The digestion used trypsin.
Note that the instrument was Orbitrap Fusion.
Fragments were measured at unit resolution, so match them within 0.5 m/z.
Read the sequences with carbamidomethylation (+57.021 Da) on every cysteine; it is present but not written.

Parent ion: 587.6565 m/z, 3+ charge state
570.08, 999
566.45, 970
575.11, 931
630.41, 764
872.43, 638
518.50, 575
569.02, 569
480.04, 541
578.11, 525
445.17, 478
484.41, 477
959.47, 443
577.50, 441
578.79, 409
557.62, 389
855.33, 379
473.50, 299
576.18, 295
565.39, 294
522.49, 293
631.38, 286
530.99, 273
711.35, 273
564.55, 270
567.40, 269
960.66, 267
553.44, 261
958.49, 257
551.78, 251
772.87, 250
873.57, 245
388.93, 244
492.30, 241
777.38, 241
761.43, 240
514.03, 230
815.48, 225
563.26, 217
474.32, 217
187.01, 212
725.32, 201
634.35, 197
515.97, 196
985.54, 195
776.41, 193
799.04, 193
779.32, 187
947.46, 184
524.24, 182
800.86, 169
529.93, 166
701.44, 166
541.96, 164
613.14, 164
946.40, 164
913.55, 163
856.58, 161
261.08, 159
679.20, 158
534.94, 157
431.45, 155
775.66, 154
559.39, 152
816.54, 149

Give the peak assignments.
| m/z | ion |
|---|---|
| 559.39 | y5 |
| 630.41 | y6 +A |
| 701.44 | y7 +A |
| 815.48 | y8 +N |
| 872.43 | y9 +G |
| 985.54 | y10 +L |
| 575.11 | y11(2+) +Y |
| 776.41 | b8 |
| 388.93 | b8(2+) |
| 445.17 | b9(2+) +L |
| 946.40 | b10 +G |
| 530.99 | b11(2+) +N |
| 566.45 | b12(2+) +A |
| 524.24 | b6-H2O |
| 799.04 | b17-H2O(2+) |
| 631.38 | y6 M+1 |
| 816.54 | y8 M+1 |
| 873.57 | y9 M+1 |

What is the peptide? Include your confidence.
KPSGTAAYLGNAADLLAK
Certainty: confident, 99%

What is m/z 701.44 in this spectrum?
Peak at m/z 701.44, assigned y7: the last 7 residues (AADLLAK), charge 1+.

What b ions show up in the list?
b8, b9, b10, b11 and b12.

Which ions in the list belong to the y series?
y5, y6, y7, y8, y9, y10 and y11.